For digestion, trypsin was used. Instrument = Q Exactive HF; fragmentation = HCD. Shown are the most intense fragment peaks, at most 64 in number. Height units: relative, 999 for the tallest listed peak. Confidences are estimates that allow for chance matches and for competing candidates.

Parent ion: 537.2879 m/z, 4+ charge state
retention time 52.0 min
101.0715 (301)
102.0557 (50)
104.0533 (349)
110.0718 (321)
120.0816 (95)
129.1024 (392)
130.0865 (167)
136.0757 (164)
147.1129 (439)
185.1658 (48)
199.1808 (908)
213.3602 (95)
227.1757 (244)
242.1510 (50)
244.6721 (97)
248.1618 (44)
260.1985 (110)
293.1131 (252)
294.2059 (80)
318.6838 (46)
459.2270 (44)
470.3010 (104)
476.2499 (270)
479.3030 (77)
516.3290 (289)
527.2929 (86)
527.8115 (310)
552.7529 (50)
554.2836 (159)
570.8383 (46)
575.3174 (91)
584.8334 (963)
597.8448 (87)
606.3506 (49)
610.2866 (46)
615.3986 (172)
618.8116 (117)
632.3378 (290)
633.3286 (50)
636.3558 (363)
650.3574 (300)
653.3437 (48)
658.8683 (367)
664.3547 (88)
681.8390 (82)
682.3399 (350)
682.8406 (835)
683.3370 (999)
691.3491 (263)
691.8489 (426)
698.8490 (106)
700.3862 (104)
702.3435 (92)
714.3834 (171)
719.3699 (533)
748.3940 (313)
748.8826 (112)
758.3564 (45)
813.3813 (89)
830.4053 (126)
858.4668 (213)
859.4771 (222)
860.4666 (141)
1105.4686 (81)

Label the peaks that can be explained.
147.11 y1, 248.16 y2, 476.25 y4, 575.32 y5, 632.34 y6, 719.37 y7, 516.33 b4, 615.40 b5, 470.30 b8^2, 527.81 b9^2, 584.83 b10^2, 650.36 b11^2, 714.38 b12^2, 129.10 y1-H2O, 130.09 y1-NH3, 459.23 y4-NH3, 702.34 y7-NH3, 830.41 y8-NH3, 101.07 immonium Q, 104.05 immonium M, 120.08 immonium F

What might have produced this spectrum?
VRIFVPARN[+0.9840]NMQSGVNNTK - 90% / VRIFVPARNN[+0.9840]MQSGVNNTK - 10%

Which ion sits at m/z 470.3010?
For m/z 470.3010, the assignment is b8^2: the first 8 residues (VRIFVPAR), charge 2+.

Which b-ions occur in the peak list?
b4, b5, b8, b9, b10, b11 and b12.

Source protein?
NADH dehydrogenase [ubiquinone] iron-sulfur protein 4, mitochondrial (Ndufs4, Q9CXZ1), residues 77 to 95.

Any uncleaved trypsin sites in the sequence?
2, namely after R2 and R8.